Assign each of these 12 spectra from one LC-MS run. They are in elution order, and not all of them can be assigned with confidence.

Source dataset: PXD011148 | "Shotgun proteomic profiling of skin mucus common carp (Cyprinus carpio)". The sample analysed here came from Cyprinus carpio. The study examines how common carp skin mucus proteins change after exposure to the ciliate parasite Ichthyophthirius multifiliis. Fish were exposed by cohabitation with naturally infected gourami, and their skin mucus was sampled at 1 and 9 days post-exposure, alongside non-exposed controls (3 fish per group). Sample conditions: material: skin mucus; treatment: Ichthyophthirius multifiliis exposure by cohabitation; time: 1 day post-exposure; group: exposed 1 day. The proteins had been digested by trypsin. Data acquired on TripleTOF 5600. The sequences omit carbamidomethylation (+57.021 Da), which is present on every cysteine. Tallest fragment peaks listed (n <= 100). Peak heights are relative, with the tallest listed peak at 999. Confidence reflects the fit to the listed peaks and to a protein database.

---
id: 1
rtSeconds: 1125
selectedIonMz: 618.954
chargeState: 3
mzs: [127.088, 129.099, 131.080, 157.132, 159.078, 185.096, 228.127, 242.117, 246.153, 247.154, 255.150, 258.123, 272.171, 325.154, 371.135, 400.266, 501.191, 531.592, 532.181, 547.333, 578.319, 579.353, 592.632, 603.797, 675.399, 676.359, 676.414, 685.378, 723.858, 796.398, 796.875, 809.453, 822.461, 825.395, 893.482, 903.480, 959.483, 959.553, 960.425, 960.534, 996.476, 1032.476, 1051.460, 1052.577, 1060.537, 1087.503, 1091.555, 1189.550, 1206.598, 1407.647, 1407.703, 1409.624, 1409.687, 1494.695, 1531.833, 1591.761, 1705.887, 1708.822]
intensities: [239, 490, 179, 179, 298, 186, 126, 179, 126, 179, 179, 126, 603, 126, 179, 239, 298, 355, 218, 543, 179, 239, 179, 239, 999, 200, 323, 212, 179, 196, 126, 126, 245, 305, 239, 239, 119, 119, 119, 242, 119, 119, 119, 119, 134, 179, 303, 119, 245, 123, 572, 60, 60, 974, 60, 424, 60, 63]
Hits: {"ASSCPSCTRATEFKPR": "50%"}
Labelled peaks:
- 272.171: y2
- 547.333: y4
- 1591.761: y13-H2O
- 159.078: b2
- 400.266: y3
- 131.080: a2
- 255.150: y2-NH3
- 796.875: y13-NH3 2+

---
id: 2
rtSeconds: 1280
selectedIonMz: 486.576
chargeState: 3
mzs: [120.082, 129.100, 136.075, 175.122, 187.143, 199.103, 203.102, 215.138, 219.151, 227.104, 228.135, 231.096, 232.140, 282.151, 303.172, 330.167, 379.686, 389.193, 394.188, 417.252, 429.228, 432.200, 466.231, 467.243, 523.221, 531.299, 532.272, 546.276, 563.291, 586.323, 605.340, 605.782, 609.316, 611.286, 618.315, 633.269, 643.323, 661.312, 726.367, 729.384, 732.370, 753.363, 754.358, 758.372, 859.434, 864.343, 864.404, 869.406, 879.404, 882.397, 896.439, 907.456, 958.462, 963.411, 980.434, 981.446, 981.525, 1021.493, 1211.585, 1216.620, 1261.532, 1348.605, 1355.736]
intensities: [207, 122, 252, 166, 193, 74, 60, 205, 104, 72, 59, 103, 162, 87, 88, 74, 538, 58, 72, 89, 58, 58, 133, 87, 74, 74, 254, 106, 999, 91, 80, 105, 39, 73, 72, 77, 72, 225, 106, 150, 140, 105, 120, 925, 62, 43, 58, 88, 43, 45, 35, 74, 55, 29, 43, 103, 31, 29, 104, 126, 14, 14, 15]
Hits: {"GFKNGEVYPYQR": "55%"}
Labelled peaks:
- 563.291: y4
- 136.075: Imm-Y
- 120.082: Imm-F
- 175.122: y1
- 732.370: b7
- 726.367: y5
- 546.276: y4-NH3
- 303.172: y2
- 282.151: y4 2+
- 618.315: y10-H2O 2+
- 429.228: b4-H2O

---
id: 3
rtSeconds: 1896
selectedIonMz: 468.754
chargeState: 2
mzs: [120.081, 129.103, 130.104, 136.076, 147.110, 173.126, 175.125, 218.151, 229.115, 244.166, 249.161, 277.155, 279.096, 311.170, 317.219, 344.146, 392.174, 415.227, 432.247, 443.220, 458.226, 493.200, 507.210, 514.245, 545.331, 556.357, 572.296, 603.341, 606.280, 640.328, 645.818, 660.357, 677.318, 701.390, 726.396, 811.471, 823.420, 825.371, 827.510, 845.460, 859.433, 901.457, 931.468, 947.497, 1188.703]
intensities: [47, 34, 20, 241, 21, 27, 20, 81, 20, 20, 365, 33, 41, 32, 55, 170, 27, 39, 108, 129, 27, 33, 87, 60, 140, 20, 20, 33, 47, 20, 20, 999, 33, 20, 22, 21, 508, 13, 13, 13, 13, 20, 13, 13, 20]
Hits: {"LYDIDVAK": "99%"}
Intensity explained: 77% | Residues whose order the peaks leave open: none
Labelled peaks:
- 660.357: y6
- 823.420: y7
- 249.161: a2
- 136.076: Imm-Y
- 344.146: internal DID
- 545.331: y5
- 432.247: y4
- 507.210: internal YDID
- 218.151: y2
- 317.219: y3
- 279.096: internal YD
- 129.103: y1-H2O
- 277.155: b2
- 147.110: y1

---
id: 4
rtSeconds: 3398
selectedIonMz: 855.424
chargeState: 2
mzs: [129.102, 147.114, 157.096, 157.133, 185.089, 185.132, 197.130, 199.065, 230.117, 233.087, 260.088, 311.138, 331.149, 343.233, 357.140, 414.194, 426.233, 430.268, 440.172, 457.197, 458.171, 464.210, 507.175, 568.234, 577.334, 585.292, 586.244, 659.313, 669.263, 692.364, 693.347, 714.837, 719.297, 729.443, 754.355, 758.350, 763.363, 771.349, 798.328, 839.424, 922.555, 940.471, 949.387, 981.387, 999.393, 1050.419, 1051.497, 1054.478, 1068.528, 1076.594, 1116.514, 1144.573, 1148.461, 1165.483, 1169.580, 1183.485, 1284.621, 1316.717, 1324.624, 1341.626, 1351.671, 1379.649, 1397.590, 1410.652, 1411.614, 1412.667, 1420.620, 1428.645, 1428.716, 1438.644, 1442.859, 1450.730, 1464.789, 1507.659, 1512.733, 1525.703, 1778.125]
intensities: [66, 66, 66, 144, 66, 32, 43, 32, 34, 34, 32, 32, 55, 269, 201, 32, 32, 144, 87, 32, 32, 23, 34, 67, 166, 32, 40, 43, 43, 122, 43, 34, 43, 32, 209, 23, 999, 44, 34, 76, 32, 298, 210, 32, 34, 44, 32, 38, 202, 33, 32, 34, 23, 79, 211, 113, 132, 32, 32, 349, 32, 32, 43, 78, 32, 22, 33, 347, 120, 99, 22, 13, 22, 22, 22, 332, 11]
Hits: {"ALLADCNLTRQFCK": "35%"}
Labelled peaks:
- 763.363: y12 2+
- 1341.626: y10
- 1525.703: y12
- 754.355: y12-H2O 2+
- 157.133: a2
- 839.424: y6
- 129.102: y1-H2O
- 147.114: y1
- 693.347: b12-H2O 2+
- 185.132: b2
- 758.350: b7
- 1412.667: y11

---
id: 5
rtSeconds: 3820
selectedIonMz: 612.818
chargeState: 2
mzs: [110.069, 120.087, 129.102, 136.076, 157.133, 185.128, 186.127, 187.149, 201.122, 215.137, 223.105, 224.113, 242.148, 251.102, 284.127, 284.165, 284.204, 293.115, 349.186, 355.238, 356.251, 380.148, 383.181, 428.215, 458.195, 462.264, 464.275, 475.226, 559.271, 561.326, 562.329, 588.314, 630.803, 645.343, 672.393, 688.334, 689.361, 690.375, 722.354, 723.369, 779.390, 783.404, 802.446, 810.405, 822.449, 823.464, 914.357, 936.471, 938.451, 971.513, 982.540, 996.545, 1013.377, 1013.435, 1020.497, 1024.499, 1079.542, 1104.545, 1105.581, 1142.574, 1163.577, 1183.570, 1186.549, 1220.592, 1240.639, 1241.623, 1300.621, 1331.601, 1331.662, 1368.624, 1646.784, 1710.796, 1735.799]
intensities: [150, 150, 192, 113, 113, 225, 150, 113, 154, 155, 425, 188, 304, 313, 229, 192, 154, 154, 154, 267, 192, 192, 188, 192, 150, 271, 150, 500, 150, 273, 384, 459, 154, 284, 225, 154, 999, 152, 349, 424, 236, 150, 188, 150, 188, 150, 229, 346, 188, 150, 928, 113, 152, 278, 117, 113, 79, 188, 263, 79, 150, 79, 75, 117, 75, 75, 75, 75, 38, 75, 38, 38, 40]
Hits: no confident match

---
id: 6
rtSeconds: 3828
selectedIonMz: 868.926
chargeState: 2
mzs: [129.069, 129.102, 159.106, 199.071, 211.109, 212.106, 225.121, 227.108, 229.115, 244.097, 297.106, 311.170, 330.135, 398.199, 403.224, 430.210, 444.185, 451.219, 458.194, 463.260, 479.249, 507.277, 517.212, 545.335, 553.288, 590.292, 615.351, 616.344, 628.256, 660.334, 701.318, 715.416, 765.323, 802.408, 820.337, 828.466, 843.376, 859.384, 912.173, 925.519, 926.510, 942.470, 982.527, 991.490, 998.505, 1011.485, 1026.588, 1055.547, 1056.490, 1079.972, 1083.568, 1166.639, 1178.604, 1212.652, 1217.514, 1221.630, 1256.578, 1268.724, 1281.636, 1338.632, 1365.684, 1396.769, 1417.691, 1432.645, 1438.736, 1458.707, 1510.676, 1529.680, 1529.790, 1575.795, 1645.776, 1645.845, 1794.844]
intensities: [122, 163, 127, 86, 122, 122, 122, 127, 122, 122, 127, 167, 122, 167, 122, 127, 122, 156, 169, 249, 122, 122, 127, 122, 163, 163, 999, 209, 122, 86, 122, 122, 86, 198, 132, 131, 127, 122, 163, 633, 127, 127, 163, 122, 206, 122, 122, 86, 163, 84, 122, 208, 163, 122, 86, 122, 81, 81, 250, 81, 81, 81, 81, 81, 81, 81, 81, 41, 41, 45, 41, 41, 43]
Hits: none found

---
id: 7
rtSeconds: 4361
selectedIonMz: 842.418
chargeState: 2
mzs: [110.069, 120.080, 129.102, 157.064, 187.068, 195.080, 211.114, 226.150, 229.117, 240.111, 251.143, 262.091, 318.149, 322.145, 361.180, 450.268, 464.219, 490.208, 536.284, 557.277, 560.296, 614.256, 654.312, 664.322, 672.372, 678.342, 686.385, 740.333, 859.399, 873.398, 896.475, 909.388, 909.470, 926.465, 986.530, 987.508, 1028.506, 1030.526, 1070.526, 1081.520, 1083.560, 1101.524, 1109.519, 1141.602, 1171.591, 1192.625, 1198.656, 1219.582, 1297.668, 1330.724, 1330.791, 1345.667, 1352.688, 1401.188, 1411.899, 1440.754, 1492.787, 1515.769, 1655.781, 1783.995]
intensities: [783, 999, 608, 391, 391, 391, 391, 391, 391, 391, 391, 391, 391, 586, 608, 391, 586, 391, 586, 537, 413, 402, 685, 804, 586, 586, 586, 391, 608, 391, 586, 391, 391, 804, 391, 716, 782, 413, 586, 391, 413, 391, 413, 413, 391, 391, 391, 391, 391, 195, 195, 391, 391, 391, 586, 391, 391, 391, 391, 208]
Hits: no peptide assigned

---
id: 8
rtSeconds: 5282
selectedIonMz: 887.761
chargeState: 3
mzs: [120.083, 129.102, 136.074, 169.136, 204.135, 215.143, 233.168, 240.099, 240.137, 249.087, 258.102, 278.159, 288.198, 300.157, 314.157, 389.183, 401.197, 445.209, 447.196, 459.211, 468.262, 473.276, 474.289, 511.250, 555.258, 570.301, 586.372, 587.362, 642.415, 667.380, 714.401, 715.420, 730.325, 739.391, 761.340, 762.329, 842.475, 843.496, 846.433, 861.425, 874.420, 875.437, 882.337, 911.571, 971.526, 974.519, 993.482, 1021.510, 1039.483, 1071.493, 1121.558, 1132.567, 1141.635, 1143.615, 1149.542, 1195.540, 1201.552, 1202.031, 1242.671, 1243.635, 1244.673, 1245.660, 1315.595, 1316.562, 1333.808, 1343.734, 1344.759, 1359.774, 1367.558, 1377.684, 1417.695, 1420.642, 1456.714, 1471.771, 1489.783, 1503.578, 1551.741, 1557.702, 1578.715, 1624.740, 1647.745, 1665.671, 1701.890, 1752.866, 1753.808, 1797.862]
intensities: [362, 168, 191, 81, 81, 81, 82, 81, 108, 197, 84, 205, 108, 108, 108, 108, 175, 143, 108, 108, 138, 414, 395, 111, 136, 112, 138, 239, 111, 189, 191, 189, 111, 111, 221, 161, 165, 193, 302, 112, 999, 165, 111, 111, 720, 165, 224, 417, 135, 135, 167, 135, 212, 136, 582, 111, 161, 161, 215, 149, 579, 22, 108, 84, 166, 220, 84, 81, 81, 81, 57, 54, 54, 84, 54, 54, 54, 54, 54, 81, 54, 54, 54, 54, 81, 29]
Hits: no confident match

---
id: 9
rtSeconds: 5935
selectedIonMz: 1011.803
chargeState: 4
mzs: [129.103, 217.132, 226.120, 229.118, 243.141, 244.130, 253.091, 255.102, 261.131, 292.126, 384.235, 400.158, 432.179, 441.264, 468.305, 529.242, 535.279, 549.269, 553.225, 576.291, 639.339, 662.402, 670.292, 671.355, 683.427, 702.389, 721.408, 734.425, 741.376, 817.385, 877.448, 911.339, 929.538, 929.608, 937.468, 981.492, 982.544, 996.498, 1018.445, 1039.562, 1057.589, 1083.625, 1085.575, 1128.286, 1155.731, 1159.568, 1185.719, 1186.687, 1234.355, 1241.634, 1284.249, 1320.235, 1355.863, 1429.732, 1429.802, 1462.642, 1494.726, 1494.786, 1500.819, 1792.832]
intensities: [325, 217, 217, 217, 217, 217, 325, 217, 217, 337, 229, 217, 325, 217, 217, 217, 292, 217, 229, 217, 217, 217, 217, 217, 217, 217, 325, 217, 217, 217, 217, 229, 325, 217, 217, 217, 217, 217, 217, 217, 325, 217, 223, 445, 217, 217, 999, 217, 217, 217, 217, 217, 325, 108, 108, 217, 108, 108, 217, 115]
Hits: {"GSLSGFISQDTVTLAGLKVPNQQFAEAVKQPGIVFAVAR": "60%"}
Labelled peaks:
- 1185.719: y11
- 1128.286: b33 3+
- 432.179: internal SQDT
- 929.538: y9
- 1085.575: y20 2+
- 549.269: b6
- 662.402: y6
- 734.425: y14-NH3 2+
- 877.448: b9
- 1284.249: y24 2+

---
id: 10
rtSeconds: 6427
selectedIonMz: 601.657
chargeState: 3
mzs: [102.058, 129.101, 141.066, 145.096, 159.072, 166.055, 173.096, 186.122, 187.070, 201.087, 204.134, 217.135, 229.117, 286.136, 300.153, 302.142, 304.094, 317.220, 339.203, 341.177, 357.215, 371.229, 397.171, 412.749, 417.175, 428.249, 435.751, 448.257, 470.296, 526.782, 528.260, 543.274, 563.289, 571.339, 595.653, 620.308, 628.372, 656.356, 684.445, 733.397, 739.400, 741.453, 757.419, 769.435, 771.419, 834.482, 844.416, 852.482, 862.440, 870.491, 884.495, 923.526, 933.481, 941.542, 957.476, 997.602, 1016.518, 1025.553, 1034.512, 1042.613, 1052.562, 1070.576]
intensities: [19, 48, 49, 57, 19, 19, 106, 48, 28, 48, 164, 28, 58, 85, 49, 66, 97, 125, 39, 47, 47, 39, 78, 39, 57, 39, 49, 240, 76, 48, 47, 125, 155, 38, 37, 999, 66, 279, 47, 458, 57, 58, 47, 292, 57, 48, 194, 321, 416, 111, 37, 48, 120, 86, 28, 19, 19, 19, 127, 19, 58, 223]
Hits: {"GELKDMLTAELGDILGK": "65%"}
Labelled peaks:
- 204.134: y2
- 317.220: y3
- 543.274: b5
- 300.153: b3
- 129.101: y1-H2O
- 186.122: y2-H2O
- 428.249: b4
- 595.653: p-H2O 3+
- 187.070: b2
- 159.072: a2

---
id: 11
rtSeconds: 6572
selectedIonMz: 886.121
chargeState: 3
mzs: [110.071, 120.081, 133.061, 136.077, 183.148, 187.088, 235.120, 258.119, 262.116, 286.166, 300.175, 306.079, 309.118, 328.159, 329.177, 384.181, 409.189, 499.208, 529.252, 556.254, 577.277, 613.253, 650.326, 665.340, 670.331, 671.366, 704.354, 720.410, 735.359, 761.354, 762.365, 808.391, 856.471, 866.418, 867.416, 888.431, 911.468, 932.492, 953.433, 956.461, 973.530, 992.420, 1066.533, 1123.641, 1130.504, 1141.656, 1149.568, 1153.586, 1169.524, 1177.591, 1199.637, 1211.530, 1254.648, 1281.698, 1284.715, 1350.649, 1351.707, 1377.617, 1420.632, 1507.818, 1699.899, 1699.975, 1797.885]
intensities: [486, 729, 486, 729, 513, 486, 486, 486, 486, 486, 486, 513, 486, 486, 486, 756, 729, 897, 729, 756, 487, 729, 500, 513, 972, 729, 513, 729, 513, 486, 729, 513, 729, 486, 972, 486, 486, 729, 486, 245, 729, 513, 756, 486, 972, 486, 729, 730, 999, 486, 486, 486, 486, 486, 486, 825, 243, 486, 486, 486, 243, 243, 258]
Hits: no peptide assigned

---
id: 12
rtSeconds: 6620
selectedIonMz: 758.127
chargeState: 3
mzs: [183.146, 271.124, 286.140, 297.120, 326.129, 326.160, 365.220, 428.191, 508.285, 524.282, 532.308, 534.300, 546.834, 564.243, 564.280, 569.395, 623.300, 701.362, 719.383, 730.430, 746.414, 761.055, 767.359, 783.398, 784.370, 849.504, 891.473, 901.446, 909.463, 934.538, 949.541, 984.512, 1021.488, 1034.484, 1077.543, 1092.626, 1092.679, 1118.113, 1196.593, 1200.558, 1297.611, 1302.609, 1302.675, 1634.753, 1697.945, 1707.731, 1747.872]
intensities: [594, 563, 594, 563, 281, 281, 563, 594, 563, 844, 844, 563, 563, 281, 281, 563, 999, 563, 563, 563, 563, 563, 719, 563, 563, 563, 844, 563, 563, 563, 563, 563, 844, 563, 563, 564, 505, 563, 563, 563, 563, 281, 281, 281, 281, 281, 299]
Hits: unassigned